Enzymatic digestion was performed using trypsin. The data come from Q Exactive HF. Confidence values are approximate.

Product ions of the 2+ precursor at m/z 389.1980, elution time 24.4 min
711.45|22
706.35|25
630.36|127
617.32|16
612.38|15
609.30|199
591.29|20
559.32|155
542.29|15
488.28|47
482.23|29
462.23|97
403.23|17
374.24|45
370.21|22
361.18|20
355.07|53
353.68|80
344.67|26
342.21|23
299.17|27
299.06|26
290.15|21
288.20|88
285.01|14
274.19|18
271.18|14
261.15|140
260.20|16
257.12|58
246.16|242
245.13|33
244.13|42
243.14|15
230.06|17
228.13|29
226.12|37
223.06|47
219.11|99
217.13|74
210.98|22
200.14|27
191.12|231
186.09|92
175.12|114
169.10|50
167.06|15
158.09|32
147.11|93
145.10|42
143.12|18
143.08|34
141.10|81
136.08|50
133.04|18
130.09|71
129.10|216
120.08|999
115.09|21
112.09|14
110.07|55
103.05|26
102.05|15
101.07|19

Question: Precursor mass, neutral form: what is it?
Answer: Taking the proton mass 1.00728 off the m/z and then multiplying by 2 gives 776.381 Da.

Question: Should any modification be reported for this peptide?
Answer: No modifications to list.

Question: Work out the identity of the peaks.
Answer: {"175.12": "y1", "246.16": "y2", "361.18": "y3", "462.23": "y4", "609.30": "y5", "706.35": "y6", "353.68": "y6 2+", "169.10": "b2", "158.09": "y1-NH3", "591.29": "y5-H2O", "344.67": "y6-H2O 2+", "141.10": "a2", "217.13": "int(PF-CO)", "245.13": "int(PF)", "112.09": "immonium R-NH3", "120.08": "immonium F"}

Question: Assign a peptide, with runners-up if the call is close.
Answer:
  APFTDAR (prob. 99%)

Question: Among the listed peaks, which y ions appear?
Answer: y1, y2, y3, y4, y5 and y6.

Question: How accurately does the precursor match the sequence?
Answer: Taking 389.1981 as the calculated m/z, the error equals -0.3 ppm.

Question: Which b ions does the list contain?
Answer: b2.

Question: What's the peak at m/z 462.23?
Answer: You are looking at y4 at m/z 462.23, which corresponds to the last 4 residues (TDAR), charge 1+.